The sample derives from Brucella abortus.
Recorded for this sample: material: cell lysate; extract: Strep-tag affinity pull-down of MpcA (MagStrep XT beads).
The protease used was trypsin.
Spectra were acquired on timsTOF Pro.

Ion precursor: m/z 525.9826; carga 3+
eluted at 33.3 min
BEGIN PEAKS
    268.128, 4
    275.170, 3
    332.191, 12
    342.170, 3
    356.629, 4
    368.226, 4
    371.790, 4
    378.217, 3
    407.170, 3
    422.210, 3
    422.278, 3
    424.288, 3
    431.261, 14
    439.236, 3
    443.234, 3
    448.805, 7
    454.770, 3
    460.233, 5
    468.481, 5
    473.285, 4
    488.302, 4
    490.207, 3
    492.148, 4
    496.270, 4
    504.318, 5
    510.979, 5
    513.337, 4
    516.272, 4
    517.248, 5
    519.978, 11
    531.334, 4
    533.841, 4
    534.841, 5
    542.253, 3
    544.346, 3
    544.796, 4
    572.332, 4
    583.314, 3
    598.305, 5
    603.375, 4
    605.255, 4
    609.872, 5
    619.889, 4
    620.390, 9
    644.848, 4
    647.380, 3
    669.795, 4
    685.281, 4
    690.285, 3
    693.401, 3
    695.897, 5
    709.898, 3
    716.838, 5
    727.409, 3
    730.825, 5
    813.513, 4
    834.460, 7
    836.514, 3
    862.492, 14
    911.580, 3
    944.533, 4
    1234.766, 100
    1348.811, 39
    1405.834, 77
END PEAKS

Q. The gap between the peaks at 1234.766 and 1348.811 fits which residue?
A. The gap comes to 114.045. The residue that fits is asparagine (N), residue mass 114.043.

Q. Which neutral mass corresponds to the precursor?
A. 1574.926 Da, which is the difference m/z − 1.00728 multiplied by 3.

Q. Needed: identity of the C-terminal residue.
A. Lysine, i.e. K.

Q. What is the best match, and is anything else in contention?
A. GLGNPARPVVAIVGGAK 99%

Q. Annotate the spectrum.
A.
275.17  y3+
332.19  y4+
422.21  b5-NH3+
431.26  y5+
439.24  b5+
519.98  parent-H2O+++
533.84  y11++
544.35  y6+
620.39  internal PARPVV
813.51  y9+
862.49  b9+
944.53  b10-NH3+
1234.77  y13+
1348.81  y14+
1405.83  y15+

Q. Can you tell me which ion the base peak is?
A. At m/z 1234.766 the ion is y13+, which denotes the last 13 residues (PARPVVAIVGGAK), charge 1+.

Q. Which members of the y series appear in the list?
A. y3, y4, y5, y6, y9, y11, y13, y14 and y15.

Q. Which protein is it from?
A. Phosphoglycerate kinase (pgk, Q9L560), residues 181 to 197.

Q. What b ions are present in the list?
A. b5 and b9.